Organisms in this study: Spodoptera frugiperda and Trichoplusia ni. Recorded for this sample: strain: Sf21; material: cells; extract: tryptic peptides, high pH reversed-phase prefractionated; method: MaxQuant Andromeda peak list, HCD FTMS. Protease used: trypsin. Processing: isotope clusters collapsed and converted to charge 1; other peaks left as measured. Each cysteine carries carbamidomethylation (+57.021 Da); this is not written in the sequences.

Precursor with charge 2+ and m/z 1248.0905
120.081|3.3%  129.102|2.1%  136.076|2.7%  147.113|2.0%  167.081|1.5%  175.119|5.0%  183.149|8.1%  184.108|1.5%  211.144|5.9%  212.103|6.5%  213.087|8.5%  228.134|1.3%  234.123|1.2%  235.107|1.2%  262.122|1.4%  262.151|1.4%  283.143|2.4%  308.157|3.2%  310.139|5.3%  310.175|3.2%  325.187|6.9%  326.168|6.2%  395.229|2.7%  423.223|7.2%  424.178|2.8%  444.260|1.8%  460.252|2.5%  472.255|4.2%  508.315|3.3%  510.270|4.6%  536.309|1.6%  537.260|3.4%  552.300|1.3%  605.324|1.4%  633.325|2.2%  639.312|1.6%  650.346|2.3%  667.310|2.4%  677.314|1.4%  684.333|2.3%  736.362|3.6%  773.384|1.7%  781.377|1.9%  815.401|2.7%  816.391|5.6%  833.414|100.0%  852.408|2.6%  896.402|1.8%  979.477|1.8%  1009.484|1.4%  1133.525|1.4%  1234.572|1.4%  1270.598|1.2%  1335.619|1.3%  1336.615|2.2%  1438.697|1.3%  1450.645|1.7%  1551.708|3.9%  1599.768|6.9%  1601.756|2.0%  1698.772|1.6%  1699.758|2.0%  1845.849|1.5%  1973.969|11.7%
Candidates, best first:
1. LPDPINFFTDTTANDPPETFSR	0.99
PTMs: none
Calculated monoisotopic mass: 2494.1652 Da
Error: +0.5 ppm
Matched intensity: 73%
Residues the ladder does not order: L1-P2, A13-D15, T19-F20
What each peak is: 120.081 (imm(F)); 175.119 (y1); 183.149 (a2); 211.144 (b2); 213.087 (internal PD); 228.134 (internal IN); 235.107 (internal FS); 262.151 (y2); 308.157 (b3-H2O); 310.139 (internal PDP); 325.187 (internal PIN); 326.168 (b3); 395.229 (a4); 423.223 (b4); 472.255 (internal PINF); 508.315 (a5); 510.270 (y4); 536.309 (b5); 633.325 (b6-NH3); 639.312 (y5); 650.346 (b6); 684.333 (internal PDPINF); 736.362 (y6); 815.401 (y7-H2O); 816.391 (y7-NH3); 833.414 (y7); 1133.525 (y10); 1234.572 (y11); 1335.619 (y12); 1450.645 (y13); 1551.708 (y14); 1698.772 (y15); 1845.849 (y16)